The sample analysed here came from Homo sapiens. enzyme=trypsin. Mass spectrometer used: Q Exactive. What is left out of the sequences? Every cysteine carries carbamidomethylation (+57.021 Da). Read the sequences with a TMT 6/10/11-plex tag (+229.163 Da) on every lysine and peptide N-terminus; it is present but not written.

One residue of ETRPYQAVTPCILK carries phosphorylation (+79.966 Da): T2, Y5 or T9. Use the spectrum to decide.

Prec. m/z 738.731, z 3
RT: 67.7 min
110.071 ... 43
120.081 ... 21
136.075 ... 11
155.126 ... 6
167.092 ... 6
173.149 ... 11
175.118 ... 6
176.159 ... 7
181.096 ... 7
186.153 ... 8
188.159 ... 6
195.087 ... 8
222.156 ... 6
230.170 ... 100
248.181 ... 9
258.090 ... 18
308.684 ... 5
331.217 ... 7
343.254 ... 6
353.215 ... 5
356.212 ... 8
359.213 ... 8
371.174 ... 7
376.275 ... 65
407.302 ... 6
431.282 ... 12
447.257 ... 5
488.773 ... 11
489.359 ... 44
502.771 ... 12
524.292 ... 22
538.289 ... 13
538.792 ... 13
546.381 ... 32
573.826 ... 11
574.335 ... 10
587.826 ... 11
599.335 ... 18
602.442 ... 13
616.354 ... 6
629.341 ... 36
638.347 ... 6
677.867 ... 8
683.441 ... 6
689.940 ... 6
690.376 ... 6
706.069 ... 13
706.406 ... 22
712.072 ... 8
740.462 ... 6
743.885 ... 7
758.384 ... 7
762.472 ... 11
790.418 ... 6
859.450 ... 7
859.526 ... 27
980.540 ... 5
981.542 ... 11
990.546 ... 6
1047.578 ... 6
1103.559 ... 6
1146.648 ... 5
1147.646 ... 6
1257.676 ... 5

The ion evidence from b6²⁺ at 502.771, b7²⁺ at 538.289 and b8²⁺ at 587.826 matches a modified T9 and not a modification on Y5. Take b6²⁺ at 502.771, b7²⁺ at 538.289 and b8²⁺ at 587.826: this evidence fits T9 and not T2. T9 carries the modification: ETRPYQAVT(+79.97)PCILK.

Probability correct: 0.99
Assignments: 376.28 (y1) | 489.36 (y2) | 602.44 (y3) | 762.47 (y4) | 859.53 (y5) | 359.21 (b1) | 616.35 (b3) | 308.68 (b3²⁺) | 502.77 (b6²⁺) | 538.29 (b7²⁺) | 587.83 (b8²⁺) | 599.34 (b3-NH3) | 859.45 (b5-NH3) | 1257.68 (b9-H3PO4) | 629.34 (b9-H3PO4²⁺) | 677.87 (b10-H3PO4²⁺) | 331.22 (a1) | 706.07 (precursor-H3PO4³⁺) | 371.17 (internal PCI) | 136.08 (Imm-Y) | 230.17 (whole tag) | 538.79 (b7²⁺ M+1) | 706.41 (precursor-H3PO4³⁺ M+1)